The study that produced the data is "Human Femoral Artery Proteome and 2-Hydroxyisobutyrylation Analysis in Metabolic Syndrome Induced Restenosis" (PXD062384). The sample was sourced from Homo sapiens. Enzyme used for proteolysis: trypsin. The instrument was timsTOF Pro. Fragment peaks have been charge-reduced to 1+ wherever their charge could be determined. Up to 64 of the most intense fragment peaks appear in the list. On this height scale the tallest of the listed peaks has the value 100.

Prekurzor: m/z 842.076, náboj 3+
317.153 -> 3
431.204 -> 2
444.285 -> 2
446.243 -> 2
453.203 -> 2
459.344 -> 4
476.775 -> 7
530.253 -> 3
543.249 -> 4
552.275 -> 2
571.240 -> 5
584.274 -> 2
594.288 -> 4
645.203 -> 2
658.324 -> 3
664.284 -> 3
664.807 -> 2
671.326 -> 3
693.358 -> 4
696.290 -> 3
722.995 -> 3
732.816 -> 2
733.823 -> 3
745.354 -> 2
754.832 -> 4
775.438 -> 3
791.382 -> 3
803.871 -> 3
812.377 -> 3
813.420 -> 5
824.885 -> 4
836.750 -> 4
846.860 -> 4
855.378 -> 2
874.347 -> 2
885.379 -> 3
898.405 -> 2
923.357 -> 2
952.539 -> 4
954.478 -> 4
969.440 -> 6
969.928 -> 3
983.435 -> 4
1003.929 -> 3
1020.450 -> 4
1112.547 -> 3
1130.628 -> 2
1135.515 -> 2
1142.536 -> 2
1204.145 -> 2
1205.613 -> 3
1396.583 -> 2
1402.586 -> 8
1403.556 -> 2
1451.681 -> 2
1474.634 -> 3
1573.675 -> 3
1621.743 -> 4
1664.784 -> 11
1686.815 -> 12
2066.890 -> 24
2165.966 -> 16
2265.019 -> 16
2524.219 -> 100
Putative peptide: VGDRN[+0.9840]TEQEEGGEAVHEVEVVIK (very low, 35%); alternatively other (medium, 65%)
Marked peaks: 952.539 y8 | 476.775 y8(2+) | 543.249 b5 | 1402.586 b13 | 855.378 b16(2+) | 969.440 b18(2+) | 2066.890 b19 | 2165.966 b20 | 2265.019 b21 | 571.240 b10-H2O(2+) | 846.860 b16-NH3(2+) | 2524.219 p